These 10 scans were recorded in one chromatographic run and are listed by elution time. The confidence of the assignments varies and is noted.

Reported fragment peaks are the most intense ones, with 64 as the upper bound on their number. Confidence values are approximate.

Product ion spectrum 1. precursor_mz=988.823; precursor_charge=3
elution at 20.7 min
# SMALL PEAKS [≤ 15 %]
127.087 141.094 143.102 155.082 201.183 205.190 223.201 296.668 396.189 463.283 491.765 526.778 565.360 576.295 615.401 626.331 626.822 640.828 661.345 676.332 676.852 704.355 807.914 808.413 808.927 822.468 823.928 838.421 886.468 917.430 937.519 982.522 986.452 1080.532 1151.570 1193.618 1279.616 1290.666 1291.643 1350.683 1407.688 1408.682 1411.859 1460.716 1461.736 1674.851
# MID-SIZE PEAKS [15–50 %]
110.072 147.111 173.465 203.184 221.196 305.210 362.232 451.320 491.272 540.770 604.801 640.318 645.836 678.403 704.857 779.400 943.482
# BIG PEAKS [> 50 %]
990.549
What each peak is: 451.320 y1 +K[iTRAQ8plex]; 565.360 y3 +GG; 678.403 y4 +P[Oxidation]; 822.468 y6 +GS; 1193.618 y10; 1290.666 y11 +P; 645.836 y11^2+; 1460.716 y13 +P[Oxidation]G; 779.400 y14^2+ +P; 807.914 y15^2+ +G; 362.232 b1 +[iTRAQ8plex]-G; 491.272 b2 +E; 661.345 b4 +P[Oxidation]G; 886.468 b6 +PQ; 943.482 b7 +G; 1080.532 b8 +H; 540.770 b8^2+; 1151.570 b9 +A; 576.295 b9^2+; 604.801 b10^2+ +G; 1279.616 b11 +A; 640.318 b11^2+; 1350.683 b12 +A; 1407.688 b13 +G; 704.355 b13^2+; 463.283 a2; 127.087 int. GP-28; 155.082 int. GP; 396.189 int. P[Oxidation]GPQ; 110.072 immonium H; 305.210 intact tag; 704.857 b13^2+ iso1; 808.413 y15^2+ iso1; 1408.682 b13 iso1
Possible peptides:
* [iTRAQ8plex]-GEP[Oxidation]GPQGHAGAAGPP[Oxidation]GPP[Oxidation]GSNGSP[Oxidation]GGK[iTRAQ8plex] [leaning, 70%]

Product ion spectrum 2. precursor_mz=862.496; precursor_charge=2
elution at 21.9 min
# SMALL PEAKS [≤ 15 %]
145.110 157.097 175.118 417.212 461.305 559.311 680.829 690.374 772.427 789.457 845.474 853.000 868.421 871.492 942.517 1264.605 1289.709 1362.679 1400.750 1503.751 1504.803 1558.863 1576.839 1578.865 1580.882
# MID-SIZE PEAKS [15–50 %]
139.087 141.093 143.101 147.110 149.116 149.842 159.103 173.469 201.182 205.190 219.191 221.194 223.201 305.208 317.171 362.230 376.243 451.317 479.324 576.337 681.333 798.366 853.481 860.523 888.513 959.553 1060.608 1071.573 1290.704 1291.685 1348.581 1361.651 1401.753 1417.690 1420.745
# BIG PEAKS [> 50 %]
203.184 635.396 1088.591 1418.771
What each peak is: 451.317 y1 +K[iTRAQ8plex]; 635.396 y3 +PS; 461.305 b1 +[iTRAQ8plex]-R; 576.337 b2 +D; 690.374 b3 +N; 789.457 b4 +V; 888.513 b5 +V; 959.553 b6 +A; 1088.591 b7 +E; 559.311 b2-17; 772.427 b4-17; 871.492 b5-17; 942.517 b6-17; 1071.573 b7-17; 860.523 a5; 853.000 parent-18^2+; 853.481 parent-17^2+; 305.208 intact tag
Possible peptides:
* [iTRAQ8plex]-RDNVVAEPSK[iTRAQ8plex] at M+1 [confident, 99%]
Chemical formula: C60[13C]14H127N21[15N]2O23; Explained intensity: 26%

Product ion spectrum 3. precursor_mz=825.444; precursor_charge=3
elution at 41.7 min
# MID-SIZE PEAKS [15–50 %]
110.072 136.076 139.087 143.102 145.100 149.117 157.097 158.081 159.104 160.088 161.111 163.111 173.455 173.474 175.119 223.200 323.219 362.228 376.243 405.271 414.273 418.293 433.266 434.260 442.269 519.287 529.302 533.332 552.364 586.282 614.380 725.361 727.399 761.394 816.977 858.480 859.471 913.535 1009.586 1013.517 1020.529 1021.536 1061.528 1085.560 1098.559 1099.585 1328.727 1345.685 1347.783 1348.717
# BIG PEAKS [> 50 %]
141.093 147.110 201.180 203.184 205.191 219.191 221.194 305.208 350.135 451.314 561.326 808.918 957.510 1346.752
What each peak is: 175.119 y1 +R; 586.282 y5; 519.287 y9^2+; 808.918 y16^2+; 957.510 y19^2+ +PSI; 1021.536 y20^2+ +Q; 362.228 b1 +[iTRAQ8plex]-G; 433.266 b2 +A; 561.326 b3 +Q; 725.361 y6-17; 1020.529 y9-17; 727.399 b5-18; 405.271 a2; 533.332 a3
Possible peptides:
* [iTRAQ8plex]-GAQPSIPAAD[Dehydrated]GSVPVVRPC[Carbamidomethyl]PGR [doubtful, 20%]
* [iTRAQ8plex]-GAQPSIPAADGS[Dehydrated]VPVVRPC[Carbamidomethyl]PGR [doubtful, 15%]

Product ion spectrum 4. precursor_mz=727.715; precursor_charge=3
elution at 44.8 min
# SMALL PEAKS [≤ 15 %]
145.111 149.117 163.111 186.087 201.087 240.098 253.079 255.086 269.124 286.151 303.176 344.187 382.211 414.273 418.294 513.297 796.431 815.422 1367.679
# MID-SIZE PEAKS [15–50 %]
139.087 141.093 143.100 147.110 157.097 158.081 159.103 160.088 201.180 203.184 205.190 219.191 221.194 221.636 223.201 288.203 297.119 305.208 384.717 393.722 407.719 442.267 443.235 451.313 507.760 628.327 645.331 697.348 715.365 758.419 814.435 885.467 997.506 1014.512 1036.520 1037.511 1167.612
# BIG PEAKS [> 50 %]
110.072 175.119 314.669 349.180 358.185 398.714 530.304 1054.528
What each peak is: 175.119 y1 +R; 303.176 y2 +Q; 530.304 y4 +NL; 645.331 y5 +D; 758.419 y6 +I; 997.506 y8 +E[Dehydrated]Q; 1054.528 y9 +G; 1167.612 y10 +L; 1367.679 y12 +AE; 442.267 b1 +[iTRAQ8plex]-H; 221.636 b1^2+; 628.327 b3 +AD; 314.669 b3^2+; 715.365 b4 +S; 358.185 b4^2+; 814.435 b5 +V; 407.719 b5^2+; 885.467 b6 +A; 443.235 b6^2+; 1014.512 b7 +E; 507.760 b7^2+; 286.151 y2-17; 1036.520 y9-18; 1037.511 y9-17; 697.348 b4-18; 349.180 b4-18^2+; 796.431 b5-18; 398.714 b5-18^2+; 414.273 a1; 201.087 int. AE; 240.098 int. E[Dehydrated]Q; 297.119 int. GE[Dehydrated]Q; 110.072 immonium H
Possible peptides:
* [iTRAQ8plex]-HADSVAELGE[Dehydrated]QIDNLQR [fairly confident, 85%]
Chemical formula: C85[13C]7H149N28[15N]O32; Explained intensity: 66%

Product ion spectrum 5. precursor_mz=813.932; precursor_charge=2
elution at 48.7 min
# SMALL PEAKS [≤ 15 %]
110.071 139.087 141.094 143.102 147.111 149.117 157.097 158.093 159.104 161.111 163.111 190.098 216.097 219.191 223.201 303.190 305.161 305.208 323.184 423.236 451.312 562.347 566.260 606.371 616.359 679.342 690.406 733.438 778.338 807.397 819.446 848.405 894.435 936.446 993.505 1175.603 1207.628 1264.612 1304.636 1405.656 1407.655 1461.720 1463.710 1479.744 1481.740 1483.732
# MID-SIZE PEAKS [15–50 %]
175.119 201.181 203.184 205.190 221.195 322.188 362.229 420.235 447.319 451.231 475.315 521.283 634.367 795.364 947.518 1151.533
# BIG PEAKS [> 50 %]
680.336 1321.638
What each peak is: 175.119 y1 +R; 322.188 y2 +F; 423.236 y3 +T; 680.336 y6 +AGE; 795.364 y7 +N[Deamidated]; 894.435 y8 +V; 993.505 y9 +V; 1207.628 y11 +TI; 420.235 b1 +[iTRAQ8plex]-D; 521.283 b2 +T; 634.367 b3 +I; 733.438 b4 +V; 947.518 b6 +VN[Deamidated]; 158.093 y1-17; 305.161 y2-17; 778.338 y7-17; 616.359 b3-18; 606.371 a3
Possible peptides:
* [iTRAQ8plex]-DTIVVN[Deamidated]AGETFR [confident, 99%]
Chemical formula: C64[13C]7H115N18[15N]O24; Explained intensity: 41%

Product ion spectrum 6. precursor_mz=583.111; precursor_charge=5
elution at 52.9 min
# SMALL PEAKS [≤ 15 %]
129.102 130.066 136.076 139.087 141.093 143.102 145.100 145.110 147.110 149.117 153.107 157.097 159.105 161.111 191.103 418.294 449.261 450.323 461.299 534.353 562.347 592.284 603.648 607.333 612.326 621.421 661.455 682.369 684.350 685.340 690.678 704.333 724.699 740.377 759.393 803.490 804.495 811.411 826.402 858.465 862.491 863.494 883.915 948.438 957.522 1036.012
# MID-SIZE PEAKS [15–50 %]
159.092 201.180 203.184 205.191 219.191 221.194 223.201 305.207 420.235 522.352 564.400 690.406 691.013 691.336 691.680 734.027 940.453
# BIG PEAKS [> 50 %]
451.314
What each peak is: 451.314 y1 +K[iTRAQ8plex]; 564.400 y2 +L; 420.235 b1 +[iTRAQ8plex]-D; 592.284 b3 +GD; 684.350 b7^2+; 603.648 b11^3+; 1036.012 b13^2+ +FD; 691.013 b13^3+; 734.027 b14^3+ +E; 449.261 a2
Possible peptides:
* [iTRAQ8plex]-DGDK[iTRAQ8plex]NNDGRIDFDEFLK[iTRAQ8plex] at M+1 [confident, 99%]
Chemical formula: C106[13C]21H200N33[15N]3O41; Explained intensity: 30%

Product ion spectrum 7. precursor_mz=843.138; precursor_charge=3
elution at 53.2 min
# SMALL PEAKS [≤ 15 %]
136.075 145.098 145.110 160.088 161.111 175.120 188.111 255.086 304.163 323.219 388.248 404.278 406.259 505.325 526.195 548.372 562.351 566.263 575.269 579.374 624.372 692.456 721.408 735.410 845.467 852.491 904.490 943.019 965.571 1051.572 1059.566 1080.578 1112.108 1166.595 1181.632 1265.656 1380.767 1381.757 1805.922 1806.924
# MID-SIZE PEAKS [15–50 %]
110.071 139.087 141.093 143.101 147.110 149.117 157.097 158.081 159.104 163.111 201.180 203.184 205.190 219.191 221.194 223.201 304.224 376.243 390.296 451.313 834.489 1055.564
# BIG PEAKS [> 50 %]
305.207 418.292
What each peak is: 451.313 y1 +K[iTRAQ8plex]; 579.374 y2 +Q; 692.456 y3 +I; 904.490 y5 +D[Dehydrated]D; 1051.572 y6 +F; 1166.595 y7 +D; 1265.656 y8 +V; 1055.564 y13^2+; 418.292 b1 +[iTRAQ8plex]-I; 562.351 y2-17; 390.296 a1; 845.467 int. PEGEK[iTRAQ8plex]
Possible peptides:
* [iTRAQ8plex]-IPEGEK[iTRAQ8plex]VDFD[Dehydrated]DIQK[iTRAQ8plex] [tentative, 45%]
* [iTRAQ8plex]-IPEGEK[iTRAQ8plex]VDFDD[Dehydrated]IQK[iTRAQ8plex] [tentative, 45%]

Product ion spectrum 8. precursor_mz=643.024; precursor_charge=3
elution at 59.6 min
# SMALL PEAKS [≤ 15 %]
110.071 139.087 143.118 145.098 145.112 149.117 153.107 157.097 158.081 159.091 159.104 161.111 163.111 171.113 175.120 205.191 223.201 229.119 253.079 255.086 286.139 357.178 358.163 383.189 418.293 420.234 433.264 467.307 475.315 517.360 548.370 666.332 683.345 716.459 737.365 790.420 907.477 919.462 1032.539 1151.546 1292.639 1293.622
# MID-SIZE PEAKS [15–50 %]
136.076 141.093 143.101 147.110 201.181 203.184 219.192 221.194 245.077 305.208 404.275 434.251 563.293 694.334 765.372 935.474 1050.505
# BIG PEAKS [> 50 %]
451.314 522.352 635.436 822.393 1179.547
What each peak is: 451.314 y1 +K[iTRAQ8plex]; 522.352 y2 +A; 635.436 y3 +I; 434.251 b1 +[iTRAQ8plex]-E; 563.293 b2 +E; 694.334 b3 +M; 765.372 b4 +A; 822.393 b5 +G; 935.474 b6 +L; 1050.505 b7 +D; 1179.547 b8 +E; 1292.639 b9 +I; 666.332 a3; 907.477 a6; 1151.546 a8; 143.118 int. GL-28; 171.113 int. GL; 229.119 int. LD; 245.077 int. DE; 286.139 int. GLD; 357.178 int. AGLD; 305.208 intact tag
Possible peptides:
* [iTRAQ8plex]-EEMAGLDEIIAK[iTRAQ8plex] [confident, 99%]
Chemical formula: C70[13C]14H143N19[15N]2O27S; Explained intensity: 60%; Specificity: one end was not made by the enzyme

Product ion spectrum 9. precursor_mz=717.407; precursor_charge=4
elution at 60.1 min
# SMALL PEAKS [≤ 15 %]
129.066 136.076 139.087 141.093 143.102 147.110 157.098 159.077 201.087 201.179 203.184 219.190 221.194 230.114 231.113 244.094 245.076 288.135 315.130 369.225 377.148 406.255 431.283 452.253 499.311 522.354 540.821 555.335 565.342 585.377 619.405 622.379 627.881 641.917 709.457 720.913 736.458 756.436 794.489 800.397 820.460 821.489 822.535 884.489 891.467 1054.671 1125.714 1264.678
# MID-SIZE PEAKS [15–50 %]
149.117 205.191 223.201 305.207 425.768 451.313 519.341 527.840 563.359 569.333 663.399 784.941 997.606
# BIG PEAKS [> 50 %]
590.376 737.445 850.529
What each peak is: 451.313 y1 +K[iTRAQ8plex]; 1054.671 y5; 527.840 y5^2+; 1125.714 y6 +A; 563.359 y6^2+; 627.881 y7^2+ +E; 663.399 y8^2+ +A; 720.913 y9^2+ +D; 756.436 y10^2+ +A; 784.941 y11^2+ +G; 820.460 y12^2+ +A; 884.489 y14^2+ +GA; 406.255 b1 +[iTRAQ8plex]-T; 519.341 b2 +L; 590.376 b3 +A; 737.445 b4 +F; 850.529 b5 +L; 822.535 a5; 129.066 int. GA; 159.077 int. TG; 201.087 int. AE; 230.114 int. TGA; 244.094 int. GAD; 315.130 int. AGAD
Possible peptides:
* [iTRAQ8plex]-TLAFLFTGAAGADAEAGGGK[iTRAQ8plex]K[iTRAQ8plex] at M+1 [confident, 99%]
Chemical formula: C108[13C]21H209N32[15N]3O37; Explained intensity: 54%

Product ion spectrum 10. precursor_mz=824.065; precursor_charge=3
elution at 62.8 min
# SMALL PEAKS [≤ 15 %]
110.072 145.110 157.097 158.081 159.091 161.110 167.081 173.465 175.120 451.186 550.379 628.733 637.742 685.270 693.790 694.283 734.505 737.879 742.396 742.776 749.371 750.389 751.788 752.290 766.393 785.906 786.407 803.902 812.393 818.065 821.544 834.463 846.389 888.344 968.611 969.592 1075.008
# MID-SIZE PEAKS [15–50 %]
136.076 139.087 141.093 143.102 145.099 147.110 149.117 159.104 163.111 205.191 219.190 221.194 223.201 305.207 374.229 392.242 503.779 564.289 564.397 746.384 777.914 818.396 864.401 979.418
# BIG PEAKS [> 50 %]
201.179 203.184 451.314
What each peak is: 451.314 y1 +K[iTRAQ8plex]; 564.397 y2 +L; 734.505 y4 +GL; 821.544 y5 +S; 968.611 y6 +F; 746.384 y11^2+; 803.902 y12^2+ +D; 392.242 b1 +[iTRAQ8plex]-S; 564.289 b3 +GD; 749.371 b5 +GQ; 864.401 b6 +D; 979.418 b7 +D; 737.879 y11-17^2+; 846.389 b6-18; 818.065 parent-18^3+; 818.396 parent-17^3+
Possible peptides:
* [iTRAQ8plex]-SGDGQDDAGELDFSGLLK[iTRAQ8plex] with a calcium ion in place of two protons (+37.947 Da) (unlocalised) [fairly confident, 90%]

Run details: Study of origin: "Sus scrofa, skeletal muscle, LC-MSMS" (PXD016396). Origin (species): Sus scrofa domesticus. Recorded for this sample: run type: fraction series; strain: Duroc x Landrace x Large White crossbred; material: longissimus dorsi skeletal muscle; multiplexed diets: control (1.31% lysine), lysine deficiency (0.83% lysine), lysine rescue, pooled reference; fraction: 8. The proteins were cleaved with trypsin. Spectra from Orbitrap Fusion, fragmentation method HCD.